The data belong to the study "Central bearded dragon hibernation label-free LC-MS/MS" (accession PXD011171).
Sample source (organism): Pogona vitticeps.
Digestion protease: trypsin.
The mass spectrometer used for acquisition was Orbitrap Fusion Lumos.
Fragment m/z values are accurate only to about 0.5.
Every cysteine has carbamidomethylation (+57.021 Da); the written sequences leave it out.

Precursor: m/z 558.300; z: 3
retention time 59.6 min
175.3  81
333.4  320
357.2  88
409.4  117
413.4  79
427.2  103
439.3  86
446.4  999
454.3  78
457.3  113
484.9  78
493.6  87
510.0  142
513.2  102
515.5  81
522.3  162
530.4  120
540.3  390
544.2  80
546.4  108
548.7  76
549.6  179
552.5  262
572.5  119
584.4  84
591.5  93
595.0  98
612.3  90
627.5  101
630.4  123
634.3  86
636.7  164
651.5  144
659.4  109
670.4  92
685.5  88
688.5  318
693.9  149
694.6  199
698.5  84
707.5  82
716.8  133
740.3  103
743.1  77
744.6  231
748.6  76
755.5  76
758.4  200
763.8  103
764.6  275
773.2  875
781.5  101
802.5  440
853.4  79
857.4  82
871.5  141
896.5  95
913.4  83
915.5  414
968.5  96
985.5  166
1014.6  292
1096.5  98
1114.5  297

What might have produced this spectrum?
GAGTDEKVLNEILASR
Probability correct: 0.99
Could also be: nothing close

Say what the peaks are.
y4 446.4
y14^2+ 773.2
y7 802.5
y8 915.5
y3 333.4
y6 688.5
b11 1114.5
y9 1014.6
p-H2O^3+ 552.5
y13^2+ 744.6
b8 758.4
b10 985.5
y11^2+ 636.7
y12^2+ 693.9
b9 871.5
b7 659.4
b9-H2O^2+ 427.2
y11-H2O^2+ 627.5
y6-H2O 670.4
b10^2+ 493.6
y1 175.3
b9-H2O 853.4

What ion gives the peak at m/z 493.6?
The peak at m/z 493.6 belongs to b10^2+, i.e. the first 10 residues (GAGTDEKVLN), charge 2+.

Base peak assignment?
m/z 446.4, ion y4, the last 4 residues (LASR), charge 1+.

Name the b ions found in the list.
b7, b8, b9, b10 and b11.

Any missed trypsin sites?
Count: 1. Location: after K7.